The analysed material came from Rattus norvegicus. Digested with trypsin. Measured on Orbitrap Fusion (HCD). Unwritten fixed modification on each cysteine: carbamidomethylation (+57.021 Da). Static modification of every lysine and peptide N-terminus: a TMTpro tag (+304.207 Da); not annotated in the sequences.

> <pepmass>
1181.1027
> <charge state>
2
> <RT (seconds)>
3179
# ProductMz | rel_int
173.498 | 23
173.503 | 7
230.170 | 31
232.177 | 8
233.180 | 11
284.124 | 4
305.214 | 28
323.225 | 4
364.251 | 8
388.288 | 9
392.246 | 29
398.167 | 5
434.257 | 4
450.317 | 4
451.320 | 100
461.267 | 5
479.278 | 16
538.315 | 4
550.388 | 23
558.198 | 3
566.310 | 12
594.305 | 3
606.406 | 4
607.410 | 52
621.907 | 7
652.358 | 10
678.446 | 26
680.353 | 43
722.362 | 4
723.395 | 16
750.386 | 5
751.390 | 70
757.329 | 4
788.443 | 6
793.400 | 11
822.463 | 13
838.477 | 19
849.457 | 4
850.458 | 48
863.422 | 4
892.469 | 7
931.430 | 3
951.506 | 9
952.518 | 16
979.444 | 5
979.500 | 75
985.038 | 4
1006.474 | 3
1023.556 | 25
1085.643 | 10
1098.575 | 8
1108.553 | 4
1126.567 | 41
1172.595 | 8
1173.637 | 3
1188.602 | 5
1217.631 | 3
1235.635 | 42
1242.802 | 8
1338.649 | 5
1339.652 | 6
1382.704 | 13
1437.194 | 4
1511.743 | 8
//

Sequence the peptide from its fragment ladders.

The precursor ion at m/z 1181.1027 carries charge 2+, so its neutral mass is 2360.191 Da.

y series (read from the C-terminus; start 19.018, water plus a proton):
y1 451.320: +432.302 = K(+304.21)
y2 550.388: +99.068 = V
y3 607.410: +57.022 = G
y4 678.446: +71.036 = A
y5 838.477: +160.031 = C(+57.02)
y6 952.518: +114.041 = N
y7 1023.556: +71.038 = A
y9 1235.635: +212.079 = a gap, perhaps D + P
y10 1382.704: +147.069 = F
y11 1511.743: +129.039 = E
Final y -> MH+: 849.46 = an unassigned stretch

b series, N-terminal end first, starting from the mass of a proton (1.007):
b1 392.246: +391.239 = S with the terminal +304.21
b2 479.278: +87.032 = S
b3 566.310: +87.032 = S
b4 680.353: +114.043 = N
b5 751.390: +71.037 = A
b6 850.458: +99.068 = V
b7 979.500: +129.042 = E
b8 1126.567: +147.067 = F
b10 1338.649: +212.082 = a gap, perhaps D + P

Partial sequence: SSSNAVEF(212.082 Da)ANCAGVK.

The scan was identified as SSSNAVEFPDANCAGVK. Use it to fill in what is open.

- PD: calculated 212.080, observed 212.082
The whole peptide comes to 2360.193 Da, against 2360.191 measured.

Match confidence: very high
Ion assignments: [(451.320, "y1"), (979.500, "b7"), (751.390, "b5"), (607.410, "y3"), (850.458, "b6"), (680.353, "b4"), (1235.635, "y9"), (1126.567, "b8"), (392.246, "b1"), (305.214, "intact tag"), (678.446, "y4"), (1023.556, "y7"), (550.388, "y2"), (838.477, "y5"), (479.278, "b2"), (723.395, "a5"), (952.518, "y6"), (1382.704, "y10"), (822.463, "a6"), (566.310, "b3"), (652.358, "a4"), (951.506, "a7"), (1098.575, "a8"), (1511.743, "y11"), (1172.595, "precursor-NH3++"), (364.251, "a1"), (1339.652, "b10 iso1"), (398.167, "internal PDAN"), (1338.649, "b10"), (461.267, "b2-H2O"), (538.315, "a3"), (1108.553, "b8-H2O"), (284.124, "internal PDA"), (1217.631, "y9-H2O"), (558.198, "internal PDANC")]